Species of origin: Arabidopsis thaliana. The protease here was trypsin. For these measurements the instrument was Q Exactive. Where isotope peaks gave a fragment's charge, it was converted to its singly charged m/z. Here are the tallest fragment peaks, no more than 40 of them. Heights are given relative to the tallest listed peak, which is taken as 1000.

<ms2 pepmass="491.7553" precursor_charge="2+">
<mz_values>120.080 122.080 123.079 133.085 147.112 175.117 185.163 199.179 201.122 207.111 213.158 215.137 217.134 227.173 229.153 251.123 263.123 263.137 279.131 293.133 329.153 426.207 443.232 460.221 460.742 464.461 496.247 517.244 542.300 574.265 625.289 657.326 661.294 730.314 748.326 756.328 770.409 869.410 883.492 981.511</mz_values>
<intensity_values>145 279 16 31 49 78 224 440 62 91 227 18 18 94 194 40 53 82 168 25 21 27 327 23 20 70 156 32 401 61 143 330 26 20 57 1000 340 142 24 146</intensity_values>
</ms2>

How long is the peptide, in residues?
8 amino acid residues.

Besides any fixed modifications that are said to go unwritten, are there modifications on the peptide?
No modifications to list.

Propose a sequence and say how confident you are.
{"IIMESSFR": 0.99}

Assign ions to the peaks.
120.080 -> F immonium | 175.117 -> y1 | 199.179 -> a2 | 227.173 -> b2 | 426.207 -> y7-18^2 | 496.247 -> y4 | 625.289 -> y5 | 756.328 -> y6 | 869.410 -> y7

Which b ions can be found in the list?
b2.

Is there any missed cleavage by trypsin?
No, none.

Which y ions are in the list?
y1, y4, y5, y6 and y7.

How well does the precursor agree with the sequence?
The expected m/z is 491.7550, making the error +0.7 ppm.